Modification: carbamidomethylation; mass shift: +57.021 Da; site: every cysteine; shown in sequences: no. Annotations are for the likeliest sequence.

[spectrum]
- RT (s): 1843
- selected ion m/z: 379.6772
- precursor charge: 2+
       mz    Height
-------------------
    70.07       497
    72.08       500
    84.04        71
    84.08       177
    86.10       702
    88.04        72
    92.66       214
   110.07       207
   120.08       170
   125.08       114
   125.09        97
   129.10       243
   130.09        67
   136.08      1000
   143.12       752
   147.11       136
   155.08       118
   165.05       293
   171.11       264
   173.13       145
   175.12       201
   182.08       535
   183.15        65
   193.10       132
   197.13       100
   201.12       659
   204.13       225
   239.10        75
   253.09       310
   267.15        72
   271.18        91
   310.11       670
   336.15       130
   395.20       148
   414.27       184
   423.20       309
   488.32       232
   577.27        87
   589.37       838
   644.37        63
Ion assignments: 182.08 (y1+ +Y) | 239.10 (y2+ +G) | 336.15 (y3+ +P) | 253.09 (b2+ +DH) | 310.11 (b3+ +G) | 423.20 (b4+ +L) | 88.04 (a1+) | 395.20 (a4+) | 143.12 (int GL-CO) | 155.08 (int PG) | 171.11 (int GL) | 70.07 (imm(P)) | 86.10 (imm(L/I)) | 110.07 (imm(H)) | 136.08 (imm(Y))
Possible identities:
  DHGLPGY, 95%
Theoretical neutral mass: 757.3395 Da
Precursor error: +0.5 ppm
Bonds covered: 5 of 6
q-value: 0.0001
Precursor neutral mass: 757.340 Da
Peptide ends: one end was not made by the enzyme

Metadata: Source species: Homo sapiens. Sample details: material: saliva. The proteins underwent trypsin digestion. MS/MS on Q Exactive, fragmentation by HCD.